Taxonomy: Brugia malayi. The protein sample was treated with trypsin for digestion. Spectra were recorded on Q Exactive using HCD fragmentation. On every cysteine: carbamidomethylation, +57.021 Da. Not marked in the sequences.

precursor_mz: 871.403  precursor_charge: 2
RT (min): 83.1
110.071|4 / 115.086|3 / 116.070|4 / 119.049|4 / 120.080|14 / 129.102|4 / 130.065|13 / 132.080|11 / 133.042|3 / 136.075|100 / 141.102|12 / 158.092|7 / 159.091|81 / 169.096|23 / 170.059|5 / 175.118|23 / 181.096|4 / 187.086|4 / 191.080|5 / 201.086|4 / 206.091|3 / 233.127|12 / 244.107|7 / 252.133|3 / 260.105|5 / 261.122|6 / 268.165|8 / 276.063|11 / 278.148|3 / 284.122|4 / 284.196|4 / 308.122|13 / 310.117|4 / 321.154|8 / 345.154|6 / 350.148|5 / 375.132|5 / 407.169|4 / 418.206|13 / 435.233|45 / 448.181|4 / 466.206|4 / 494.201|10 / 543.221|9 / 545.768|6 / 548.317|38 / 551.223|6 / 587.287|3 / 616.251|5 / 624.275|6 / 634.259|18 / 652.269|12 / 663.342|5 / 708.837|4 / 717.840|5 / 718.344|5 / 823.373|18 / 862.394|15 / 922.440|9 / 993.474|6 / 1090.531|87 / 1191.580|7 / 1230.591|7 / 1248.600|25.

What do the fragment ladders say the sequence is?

Precursor: m/z 871.403; charge: 2+; neutral mass: 1740.791 Da.

y fragments, read from the C-terminus, starting with one water and one proton (19.018):
y1 175.118: +156.100 = R
y3 435.233: +260.115 = a mass that would fit L/I + M(+15.99), or P + Y
y4 548.317: +113.084 = L/I
y5 663.342: +115.025 = D
y6 823.373: +160.031 = C(+57.02)
y7 922.440: +99.067 = V
y8 993.474: +71.034 = A
y9 1090.531: +97.057 = P
y10 1191.580: +101.049 = T
y11 1248.600: +57.020 = G
Delta (MH+ - last y): 493.20 = an unread stretch

b ladder from the N-terminus, baseline proton = 1.007:
b ion 308.122: +307.115 = a mass that would fit C(+57.02) + F
b ion 494.201: +186.079 = W
b ion 551.223: +57.022 = G
b ion 652.269: +101.046 = T

Result: <gap 307.115>WGTPAVCDL<gap 260.115>R, incomplete where a mass is shown. Mass does not tell L from I, so L stands for either.

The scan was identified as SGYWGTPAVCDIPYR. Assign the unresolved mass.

SGY weighs 307.117, for the gap of 307.115.
PY weighs 260.116, for the gap of 260.115.
Its calculated mass is 1740.793 Da, and the precursor gives 1740.791.

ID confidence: high
Assignments: y1 (175.118); y3 (435.233); y4 (548.317); y5 (663.342); y6 (823.373); y7 (922.440); y8 (993.474); y9 (1090.531); y9(2+) (545.768); y10 (1191.580); y11 (1248.600); y12(2+) (717.840); b3 (308.122); b4 (494.201); b5 (551.223); b6 (652.269); y1-NH3 (158.092); y2-NH3 (321.154); y3-NH3 (418.206); y10-H2O(2+) (587.287); y11-H2O (1230.591); y12-H2O(2+) (708.837); b6-H2O (634.259); a4 (466.206); a6 (624.275); precursor-H2O(2+) (862.394); PA-CO internal (141.102); PA internal (169.096); PY-CO internal (233.127); WG internal (244.107); VC internal (260.105); PY internal (261.122); PAV internal (268.165); CD internal (276.063); WGT internal (345.154); YW internal (350.148); VCD internal (375.132); GYW internal (407.169); PAVCD internal (543.221); C(cam) immonium (133.042); Y immonium (136.075); W immonium (159.091); y12(2+) iso1 (718.344)